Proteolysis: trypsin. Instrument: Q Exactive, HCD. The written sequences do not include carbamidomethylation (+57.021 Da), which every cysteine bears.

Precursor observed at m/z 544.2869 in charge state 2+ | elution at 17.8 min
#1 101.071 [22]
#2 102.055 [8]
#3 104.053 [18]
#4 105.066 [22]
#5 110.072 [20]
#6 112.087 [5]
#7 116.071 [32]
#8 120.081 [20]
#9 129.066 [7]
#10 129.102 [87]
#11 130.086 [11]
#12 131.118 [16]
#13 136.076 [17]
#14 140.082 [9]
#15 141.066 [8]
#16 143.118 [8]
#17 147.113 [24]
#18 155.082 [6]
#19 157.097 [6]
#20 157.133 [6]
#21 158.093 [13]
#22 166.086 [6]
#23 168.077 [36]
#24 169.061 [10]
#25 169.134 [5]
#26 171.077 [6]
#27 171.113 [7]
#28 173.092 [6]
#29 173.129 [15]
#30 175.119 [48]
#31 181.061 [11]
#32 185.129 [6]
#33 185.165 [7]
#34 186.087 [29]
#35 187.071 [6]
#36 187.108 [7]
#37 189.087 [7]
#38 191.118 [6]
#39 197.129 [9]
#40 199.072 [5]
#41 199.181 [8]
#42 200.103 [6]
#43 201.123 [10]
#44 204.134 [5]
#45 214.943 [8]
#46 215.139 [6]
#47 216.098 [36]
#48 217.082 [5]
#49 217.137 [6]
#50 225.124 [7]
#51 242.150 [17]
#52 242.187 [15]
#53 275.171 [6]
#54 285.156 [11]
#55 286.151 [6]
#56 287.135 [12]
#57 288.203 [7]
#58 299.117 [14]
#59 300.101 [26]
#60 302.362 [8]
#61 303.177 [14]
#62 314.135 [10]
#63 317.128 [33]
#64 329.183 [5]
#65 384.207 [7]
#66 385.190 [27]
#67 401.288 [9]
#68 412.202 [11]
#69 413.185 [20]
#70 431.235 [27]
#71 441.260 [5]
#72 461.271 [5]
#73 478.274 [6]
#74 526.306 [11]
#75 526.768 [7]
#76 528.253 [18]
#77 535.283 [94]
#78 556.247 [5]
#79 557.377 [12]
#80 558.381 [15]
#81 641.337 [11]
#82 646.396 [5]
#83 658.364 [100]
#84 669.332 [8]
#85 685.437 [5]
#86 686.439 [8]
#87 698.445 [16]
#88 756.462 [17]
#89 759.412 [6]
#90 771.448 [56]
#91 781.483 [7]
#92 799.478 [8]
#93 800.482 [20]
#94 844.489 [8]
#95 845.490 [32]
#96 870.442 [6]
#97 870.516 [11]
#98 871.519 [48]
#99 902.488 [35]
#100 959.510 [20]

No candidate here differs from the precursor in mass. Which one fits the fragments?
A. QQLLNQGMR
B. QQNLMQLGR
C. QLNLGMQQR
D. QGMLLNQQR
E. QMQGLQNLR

It is D, QGMLLNQQR. Matched fragment ions of the b and y series: 2 for A, 2 for B, 6 for C, 9 for D and 3 for E.

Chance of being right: 99%
Peak labels:
| m/z | ion |
|---|---|
| 101.071 | a1 |
| 104.053 | imm M |
| 112.087 | imm R-NH3 |
| 158.093 | a2 |
| 168.077 | b2-H2O |
| 169.061 | b2-NH3 |
| 175.119 | y1 |
| 186.087 | b2 |
| 286.151 | y2-NH3 |
| 299.117 | b3-H2O |
| 300.101 | b3-NH3 |
| 303.177 | y2 |
| 317.128 | b3 |
| 412.202 | b4-H2O |
| 413.185 | b4-NH3 |
| 431.235 | y3 |
| 528.253 | y4-NH3 |
| 535.283 | parent-H2O^2+ |
| 641.337 | y5-NH3 |
| 658.364 | y5 |
| 771.448 | y6 |
| 902.488 | y7 |
| 959.510 | y8 |